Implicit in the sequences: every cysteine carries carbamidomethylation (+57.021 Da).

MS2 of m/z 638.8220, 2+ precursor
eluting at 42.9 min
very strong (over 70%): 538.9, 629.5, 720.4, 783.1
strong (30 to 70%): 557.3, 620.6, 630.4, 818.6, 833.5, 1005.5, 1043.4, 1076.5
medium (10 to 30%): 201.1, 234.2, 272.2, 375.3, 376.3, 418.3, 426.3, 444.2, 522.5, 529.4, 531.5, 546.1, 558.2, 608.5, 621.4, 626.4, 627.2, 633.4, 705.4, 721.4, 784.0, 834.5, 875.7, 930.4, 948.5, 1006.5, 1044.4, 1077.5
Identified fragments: b2+ 201.1, y2+ 234.2, b3+ 272.2, y4+ 418.3, b5-H2O+ 426.3, b5+ 444.2, y11++ 538.9, b6+ 557.3, b6+ isotope 558.2, precursor-H2O++ 629.5, y6+ 633.4, y7+ 720.4, y7+ isotope 721.4, y8+ 833.5, y8+ isotope 834.5, b10+ 930.4, y9+ 948.5, y10+ 1005.5, y10+ isotope 1006.5, b11+ 1043.4, b11+ isotope 1044.4, y11+ 1076.5, y11+ isotope 1077.5
Top candidate: AEAGDLSSQAISK
Estimated confidence: 0.99
Modifications: none
Precursor mass error: -0.9 ppm
Explained intensity: 63%
Neutral mass: 1275.629 Da

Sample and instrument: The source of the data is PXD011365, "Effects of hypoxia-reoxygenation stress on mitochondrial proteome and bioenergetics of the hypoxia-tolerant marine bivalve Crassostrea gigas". The sample comes from Magallana gigas. Recorded for this sample: material: gill mitochondria; extract: phosphoprotein-enriched mitochondrial proteins. The proteins were cleaved with trypsin. Frag. method: CID. Low-resolution MS/MS; allow 0.5 m/z on fragment masses.